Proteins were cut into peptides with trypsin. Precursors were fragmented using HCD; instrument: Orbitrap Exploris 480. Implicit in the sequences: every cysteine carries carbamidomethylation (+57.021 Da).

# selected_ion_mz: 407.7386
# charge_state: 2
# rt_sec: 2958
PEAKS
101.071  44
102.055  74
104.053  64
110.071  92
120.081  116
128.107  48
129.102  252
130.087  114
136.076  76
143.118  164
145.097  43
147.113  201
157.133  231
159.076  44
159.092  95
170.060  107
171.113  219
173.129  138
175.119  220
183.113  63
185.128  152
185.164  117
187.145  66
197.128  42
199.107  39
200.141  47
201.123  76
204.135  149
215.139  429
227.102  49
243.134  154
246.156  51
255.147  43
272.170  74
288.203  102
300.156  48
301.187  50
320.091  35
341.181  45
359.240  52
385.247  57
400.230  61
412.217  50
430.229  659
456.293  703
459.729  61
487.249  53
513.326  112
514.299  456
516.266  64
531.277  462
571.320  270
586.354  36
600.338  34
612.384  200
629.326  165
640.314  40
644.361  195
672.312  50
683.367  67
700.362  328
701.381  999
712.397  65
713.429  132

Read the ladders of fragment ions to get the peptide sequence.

The precursor at m/z 407.7386, charge 2+, has a neutral mass of 813.463 Da.

Here is the y series, read from the C-terminus and starting from water plus a proton (19.018):
y1 147.113: +128.095 = K
y2 204.135: +57.022 = G
y4 430.229: +226.094 = a gap that may be E + P (this step gives no order)
y5 531.277: +101.048 = T
y6 644.361: +113.084 = L/I
y7 701.381: +57.020 = G
Difference between MH+ and the last y ion: 113.09 = L/I

Stepping through the b ions from the N-terminus, beginning from a proton (1.007):
b2 171.113: +170.106 = a gap that may be A + V, or G + L/I (this step gives no order)
b4 385.247: +214.134 = a gap that may be L/I + T (this step gives no order)

Together the steps give LGLT[226.094 Da]GK, with each open stretch written as its mass. Read L as L or I.

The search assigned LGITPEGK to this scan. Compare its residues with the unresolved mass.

Gap 226.094 -> PE (226.095)
Total: 813.460 Da calculated, 813.463 Da from the precursor.

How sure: firm, 99%
Fragment matches:
147.113 y(1)
204.135 y(2)
430.229 y(4)
531.277 y(5)
644.361 y(6)
701.381 y(7)
171.113 b(2)
385.247 b(4)
129.102 y(1)-H2O
130.087 y(1)-NH3
412.217 y(4)-H2O
683.367 y(7)-H2O
143.118 a(2)
102.055 immonium E